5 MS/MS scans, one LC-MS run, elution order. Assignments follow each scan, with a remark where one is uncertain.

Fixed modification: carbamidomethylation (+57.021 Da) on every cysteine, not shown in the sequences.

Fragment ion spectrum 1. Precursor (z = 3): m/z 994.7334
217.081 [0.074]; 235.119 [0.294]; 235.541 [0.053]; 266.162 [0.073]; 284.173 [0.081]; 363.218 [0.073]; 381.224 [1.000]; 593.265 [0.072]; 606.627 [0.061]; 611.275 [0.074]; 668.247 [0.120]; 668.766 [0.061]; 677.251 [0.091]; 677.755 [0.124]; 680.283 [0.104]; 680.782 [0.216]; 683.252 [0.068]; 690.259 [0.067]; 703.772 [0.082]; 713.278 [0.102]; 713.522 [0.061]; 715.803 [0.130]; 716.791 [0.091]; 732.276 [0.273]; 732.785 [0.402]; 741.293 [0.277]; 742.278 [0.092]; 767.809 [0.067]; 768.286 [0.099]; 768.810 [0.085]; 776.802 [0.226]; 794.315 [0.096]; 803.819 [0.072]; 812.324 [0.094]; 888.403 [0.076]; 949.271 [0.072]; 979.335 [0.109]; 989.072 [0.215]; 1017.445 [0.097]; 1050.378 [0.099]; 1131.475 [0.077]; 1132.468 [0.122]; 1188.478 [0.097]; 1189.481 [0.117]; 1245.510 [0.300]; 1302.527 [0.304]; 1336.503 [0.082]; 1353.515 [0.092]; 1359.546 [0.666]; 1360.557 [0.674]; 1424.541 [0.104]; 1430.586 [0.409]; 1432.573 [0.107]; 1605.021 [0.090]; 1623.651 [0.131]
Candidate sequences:
- TDN(+0.98)AGDQHGGGGGGGGGAGAAGGGGGGENYDDPHK (50%)
- TDNAGDQ(+0.98)HGGGGGGGGGAGAAGGGGGGENYDDPHK (40%)
Fragment ions for the leading candidate: [(284.17, "y2"), (381.22, "y3"), (611.28, "y5"), (1017.45, "y8"), (1131.48, "y10"), (1188.48, "y11"), (1245.51, "y12"), (1302.53, "y13"), (1359.55, "y14"), (680.28, "y14^2"), (1430.59, "y15"), (715.80, "y15^2"), (217.08, "b2"), (1353.52, "b17"), (677.25, "b17^2"), (1424.54, "b18"), (741.29, "b19^2"), (776.80, "b20^2"), (1623.65, "b21"), (812.32, "b21^2"), (266.16, "y2-18"), (593.27, "y5-18"), (1432.57, "y34-17^2"), (1050.38, "b12-18"), (1336.50, "b17-17"), (668.25, "b17-18^2"), (703.77, "b18-18^2"), (732.28, "b19-18^2"), (732.79, "b19-17^2"), (767.81, "b20-18^2"), (768.29, "b20-17^2"), (803.82, "b21-17^2"), (989.07, "p-17^3"), (235.12, "internal PH"), (677.76, "b17^2 13C"), (1189.48, "y11 13C"), (1360.56, "y14 13C")]

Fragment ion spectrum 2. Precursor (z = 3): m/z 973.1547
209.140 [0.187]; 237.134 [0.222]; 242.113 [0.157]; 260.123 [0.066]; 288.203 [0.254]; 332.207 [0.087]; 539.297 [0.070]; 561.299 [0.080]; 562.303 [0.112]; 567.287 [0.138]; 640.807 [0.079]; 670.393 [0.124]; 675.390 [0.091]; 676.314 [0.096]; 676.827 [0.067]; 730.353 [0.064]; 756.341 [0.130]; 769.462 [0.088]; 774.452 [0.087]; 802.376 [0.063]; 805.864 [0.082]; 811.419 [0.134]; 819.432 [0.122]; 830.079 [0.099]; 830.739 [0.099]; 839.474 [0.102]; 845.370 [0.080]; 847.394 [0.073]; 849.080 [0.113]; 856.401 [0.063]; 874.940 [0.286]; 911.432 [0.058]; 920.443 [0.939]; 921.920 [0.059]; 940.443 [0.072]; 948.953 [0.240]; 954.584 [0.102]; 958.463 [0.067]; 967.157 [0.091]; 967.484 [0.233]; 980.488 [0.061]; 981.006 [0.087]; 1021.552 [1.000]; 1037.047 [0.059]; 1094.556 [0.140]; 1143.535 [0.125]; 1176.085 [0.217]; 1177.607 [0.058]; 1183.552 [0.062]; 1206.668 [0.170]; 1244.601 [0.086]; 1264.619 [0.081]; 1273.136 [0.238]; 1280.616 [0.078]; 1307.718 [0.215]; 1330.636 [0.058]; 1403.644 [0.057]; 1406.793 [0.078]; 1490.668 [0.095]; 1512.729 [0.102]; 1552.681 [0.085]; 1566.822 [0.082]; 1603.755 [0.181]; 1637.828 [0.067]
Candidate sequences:
- ASTIGHYDINAHACVTGKPISQGGIHGR (99%)
Explained intensity: 54%
Fragment ions: [(539.30, "y5"), (811.42, "y8"), (1021.55, "y10"), (1206.67, "y12"), (1307.72, "y13"), (1406.79, "y14"), (1566.82, "y15"), (1637.83, "y16"), (819.43, "y16^2"), (980.49, "y19^2"), (1037.05, "y20^2"), (1094.56, "y21^2"), (1176.09, "y22^2"), (1244.60, "y23^2"), (1273.14, "y24^2"), (260.12, "b3"), (567.29, "b6"), (730.35, "b7"), (845.37, "b8"), (958.46, "b9"), (1143.54, "b11"), (1280.62, "b12"), (640.81, "b12^2"), (676.31, "b13^2"), (756.34, "b14^2"), (805.86, "b15^2"), (856.40, "b16^2"), (948.95, "b18^2"), (1264.62, "y24-17^2"), (242.11, "b3-18"), (940.44, "b9-18"), (847.39, "b16-18^2"), (967.16, "p-18^3"), (967.48, "p-17^3")]

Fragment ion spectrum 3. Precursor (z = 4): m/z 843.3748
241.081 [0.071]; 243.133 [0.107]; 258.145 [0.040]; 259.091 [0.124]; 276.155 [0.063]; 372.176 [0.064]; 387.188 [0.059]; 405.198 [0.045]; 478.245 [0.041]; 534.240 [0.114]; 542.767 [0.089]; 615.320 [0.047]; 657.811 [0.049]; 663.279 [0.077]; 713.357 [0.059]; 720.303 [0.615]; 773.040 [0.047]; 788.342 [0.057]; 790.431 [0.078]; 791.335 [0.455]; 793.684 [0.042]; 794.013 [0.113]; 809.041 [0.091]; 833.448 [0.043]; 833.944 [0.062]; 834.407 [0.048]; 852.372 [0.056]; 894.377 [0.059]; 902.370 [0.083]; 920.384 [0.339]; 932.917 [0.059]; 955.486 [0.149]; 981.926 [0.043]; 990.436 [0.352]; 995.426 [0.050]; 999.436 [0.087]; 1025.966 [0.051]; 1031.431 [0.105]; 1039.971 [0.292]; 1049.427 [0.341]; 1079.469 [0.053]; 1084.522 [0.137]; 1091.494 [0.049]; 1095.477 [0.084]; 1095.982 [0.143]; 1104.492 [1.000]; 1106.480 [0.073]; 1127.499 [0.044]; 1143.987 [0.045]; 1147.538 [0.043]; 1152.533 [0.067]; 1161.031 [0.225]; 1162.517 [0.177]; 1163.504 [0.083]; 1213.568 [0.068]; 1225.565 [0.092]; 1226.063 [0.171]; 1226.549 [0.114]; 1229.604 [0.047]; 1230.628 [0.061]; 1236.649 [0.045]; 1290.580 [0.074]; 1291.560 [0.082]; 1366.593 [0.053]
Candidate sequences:
- VAQREEELEETGNQHNDVEIEEAGEEEEK via the M+1 peak (90%)
Explained intensity: 76%
Fragment ions: [(276.16, "y2"), (405.20, "y3"), (534.24, "y4"), (663.28, "y5"), (720.30, "y6"), (791.34, "y7"), (920.38, "y8"), (1049.43, "y9"), (1162.52, "y10"), (1291.56, "y11"), (713.36, "b6"), (955.49, "b8"), (478.25, "b8^2"), (1084.52, "b9"), (542.77, "b9^2"), (1213.57, "b10"), (657.81, "b11^2"), (932.92, "b16^2"), (990.44, "b17^2"), (1039.97, "b18^2"), (1104.49, "b19^2"), (1161.03, "b20^2"), (1225.57, "b21^2"), (258.15, "y2-18"), (387.19, "y3-18"), (902.37, "y8-18"), (981.93, "b17-17^2"), (1095.48, "b19-18^2"), (1095.98, "b19-17^2"), (241.08, "internal EE-18"), (243.13, "internal EL"), (259.09, "internal EE"), (372.18, "internal EEL"), (1226.06, "b21^2 13C")]

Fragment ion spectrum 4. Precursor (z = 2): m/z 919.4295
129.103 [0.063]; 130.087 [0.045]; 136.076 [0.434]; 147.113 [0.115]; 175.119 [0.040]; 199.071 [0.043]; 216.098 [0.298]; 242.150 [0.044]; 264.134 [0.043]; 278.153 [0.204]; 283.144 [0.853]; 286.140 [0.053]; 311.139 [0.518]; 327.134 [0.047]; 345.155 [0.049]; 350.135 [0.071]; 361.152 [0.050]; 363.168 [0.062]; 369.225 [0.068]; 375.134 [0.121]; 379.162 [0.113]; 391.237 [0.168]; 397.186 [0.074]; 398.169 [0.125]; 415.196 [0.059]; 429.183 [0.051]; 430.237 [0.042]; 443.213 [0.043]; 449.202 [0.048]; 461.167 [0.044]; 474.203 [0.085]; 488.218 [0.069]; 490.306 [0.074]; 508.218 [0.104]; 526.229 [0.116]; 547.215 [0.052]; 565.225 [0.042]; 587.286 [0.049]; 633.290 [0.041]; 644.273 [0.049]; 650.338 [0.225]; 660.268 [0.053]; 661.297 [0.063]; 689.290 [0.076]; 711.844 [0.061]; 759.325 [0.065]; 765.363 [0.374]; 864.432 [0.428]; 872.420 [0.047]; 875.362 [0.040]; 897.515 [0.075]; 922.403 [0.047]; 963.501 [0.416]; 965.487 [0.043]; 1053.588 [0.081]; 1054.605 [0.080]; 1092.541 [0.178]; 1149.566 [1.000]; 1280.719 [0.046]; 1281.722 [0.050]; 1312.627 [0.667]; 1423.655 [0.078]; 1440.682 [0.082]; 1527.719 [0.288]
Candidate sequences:
- YFSQYGEVVDCVIMK (99%)
Explained intensity: 85%
Fragment ions: [(147.11, "y1"), (278.15, "y2"), (391.24, "y3"), (490.31, "y4"), (650.34, "y5"), (765.36, "y6"), (864.43, "y7"), (963.50, "y8"), (1092.54, "y9"), (1149.57, "y10"), (1312.63, "y11"), (1440.68, "y12"), (1527.72, "y13"), (311.14, "b2"), (398.17, "b3"), (526.23, "b4"), (689.29, "b5"), (875.36, "b7"), (129.10, "y1-18"), (130.09, "y1-17"), (1423.66, "y12-17"), (711.84, "y12-18^2"), (508.22, "b4-18"), (283.14, "a2"), (661.30, "a5"), (216.10, "internal SQ"), (286.14, "internal GEV"), (345.16, "internal FSQ-18"), (350.14, "internal YGE"), (361.15, "internal SQY-18"), (363.17, "internal FSQ"), (375.13, "internal VDC"), (379.16, "internal SQY"), (443.21, "internal EVVD"), (449.20, "internal YGEV"), (474.20, "internal VVDC"), (488.22, "internal DCVI"), (136.08, "Y immonium")]

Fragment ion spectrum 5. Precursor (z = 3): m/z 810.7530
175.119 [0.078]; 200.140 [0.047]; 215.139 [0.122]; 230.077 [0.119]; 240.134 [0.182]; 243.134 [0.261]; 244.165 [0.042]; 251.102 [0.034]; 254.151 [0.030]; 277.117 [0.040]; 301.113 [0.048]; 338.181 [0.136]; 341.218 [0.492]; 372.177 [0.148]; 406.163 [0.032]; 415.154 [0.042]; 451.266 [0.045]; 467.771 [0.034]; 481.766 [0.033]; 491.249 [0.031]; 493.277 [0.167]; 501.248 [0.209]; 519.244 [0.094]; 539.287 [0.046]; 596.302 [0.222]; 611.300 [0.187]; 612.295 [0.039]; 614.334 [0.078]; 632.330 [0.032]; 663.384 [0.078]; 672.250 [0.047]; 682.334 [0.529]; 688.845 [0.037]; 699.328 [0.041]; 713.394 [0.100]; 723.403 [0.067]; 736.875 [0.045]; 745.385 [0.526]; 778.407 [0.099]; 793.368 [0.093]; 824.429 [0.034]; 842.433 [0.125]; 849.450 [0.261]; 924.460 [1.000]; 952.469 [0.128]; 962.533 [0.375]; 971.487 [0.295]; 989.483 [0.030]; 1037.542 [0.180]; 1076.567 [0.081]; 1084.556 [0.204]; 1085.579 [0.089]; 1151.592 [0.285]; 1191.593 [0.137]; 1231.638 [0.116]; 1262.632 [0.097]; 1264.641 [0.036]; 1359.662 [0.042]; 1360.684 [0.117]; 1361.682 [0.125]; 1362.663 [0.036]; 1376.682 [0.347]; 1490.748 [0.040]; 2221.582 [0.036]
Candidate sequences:
- (+43.01)-VKTDVNKIEEFLEEVLCPPK (90%)
Explained intensity: 25%
Fragment ions: [(244.17, "y2"), (341.22, "y3"), (501.25, "y4"), (614.33, "y5"), (713.39, "y6"), (842.43, "y7"), (971.49, "y8"), (1084.56, "y9"), (1231.64, "y10"), (1360.68, "y11"), (824.43, "y7-18"), (254.15, "b2-17"), (372.18, "internal IEE"), (406.16, "internal EEF"), (519.24, "internal IEEF"), (1361.68, "y11 13C")]

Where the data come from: Species: Homo sapiens. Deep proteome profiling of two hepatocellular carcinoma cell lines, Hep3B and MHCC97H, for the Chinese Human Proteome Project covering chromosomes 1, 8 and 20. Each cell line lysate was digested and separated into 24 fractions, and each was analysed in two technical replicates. Sample conditions: run type: fraction series; strain: Hep3B; material: cells; health: hepatocellular carcinoma; method: Q Exactive, data-dependent LC-MS/MS; fraction: fraction 9. Spectra were acquired by HCD fragmentation.